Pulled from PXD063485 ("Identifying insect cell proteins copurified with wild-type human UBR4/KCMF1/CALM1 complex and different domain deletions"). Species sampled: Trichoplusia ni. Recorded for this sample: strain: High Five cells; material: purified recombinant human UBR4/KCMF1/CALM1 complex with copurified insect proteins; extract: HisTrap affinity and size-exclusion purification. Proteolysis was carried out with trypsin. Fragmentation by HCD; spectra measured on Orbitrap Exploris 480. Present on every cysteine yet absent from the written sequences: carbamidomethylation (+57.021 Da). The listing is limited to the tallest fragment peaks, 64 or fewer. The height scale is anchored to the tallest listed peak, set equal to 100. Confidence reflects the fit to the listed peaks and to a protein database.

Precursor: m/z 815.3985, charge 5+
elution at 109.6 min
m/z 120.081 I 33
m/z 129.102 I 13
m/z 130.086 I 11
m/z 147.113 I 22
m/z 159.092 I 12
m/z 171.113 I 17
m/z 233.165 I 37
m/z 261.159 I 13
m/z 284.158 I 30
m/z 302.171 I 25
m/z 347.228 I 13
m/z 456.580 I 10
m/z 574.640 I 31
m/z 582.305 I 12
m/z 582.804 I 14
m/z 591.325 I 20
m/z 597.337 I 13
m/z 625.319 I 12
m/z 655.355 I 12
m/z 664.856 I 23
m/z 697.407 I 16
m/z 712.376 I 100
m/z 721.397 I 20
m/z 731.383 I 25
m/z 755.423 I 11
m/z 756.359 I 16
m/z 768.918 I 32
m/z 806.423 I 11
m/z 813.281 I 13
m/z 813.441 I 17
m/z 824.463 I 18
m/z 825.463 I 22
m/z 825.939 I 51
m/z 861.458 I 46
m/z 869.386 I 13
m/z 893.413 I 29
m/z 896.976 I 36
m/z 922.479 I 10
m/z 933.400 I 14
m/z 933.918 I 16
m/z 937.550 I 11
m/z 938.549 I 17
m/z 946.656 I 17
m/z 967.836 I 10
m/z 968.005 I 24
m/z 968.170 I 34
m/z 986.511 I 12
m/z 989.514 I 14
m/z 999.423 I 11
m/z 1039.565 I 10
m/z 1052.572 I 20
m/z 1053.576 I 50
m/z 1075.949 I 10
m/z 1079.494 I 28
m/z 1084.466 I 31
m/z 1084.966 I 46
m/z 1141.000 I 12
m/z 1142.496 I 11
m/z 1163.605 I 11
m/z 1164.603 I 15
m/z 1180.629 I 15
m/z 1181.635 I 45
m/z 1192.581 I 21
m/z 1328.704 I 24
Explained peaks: {"147.11": "y1+ +K", "347.23": "y3+ +TV", "625.32": "y5+ +YD", "756.36": "y6+ +M", "893.41": "y7+ +H", "1079.49": "y8+ +W", "1192.58": "y9+ +L", "1084.47": "y17++", "1141.00": "y18++ +L", "261.16": "b2+ +LF", "1039.57": "b9+", "1181.64": "b11+ +AA", "591.33": "b11++", "655.36": "b12++ +Q", "712.38": "b14++ +GG", "768.92": "b15++ +I", "825.94": "b16++ +N", "861.46": "b17++ +A", "574.64": "b17+++", "896.98": "b18++ +A", "129.10": "y1-H2O+", "130.09": "y1-NH3+", "1075.95": "y17-NH3++", "233.17": "a2+", "171.11": "internal VA", "120.08": "immonium F", "159.09": "immonium W", "1084.97": "y17++ iso1"}
Candidates, best first:
- LFPTRSHTVAAQGGINAALGNMEEDNWLWHMYDTVK [99%]
Modified residues: none; Precursor mass error: +4.9 ppm; Bonds covered: 17 of 35; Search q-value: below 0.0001; Protein: Succinate dehydrogenase [ubiquinone] flavoprotein subunit, mitochondrial (LOC113493067, A0A7E5VEH7); Protein's organism: Trichoplusia ni; Precursor neutral mass: 4071.956 Da; Residues the ladder does not order: L1-F2, P3-V9, G20-W27, Y32-D33, T34-V35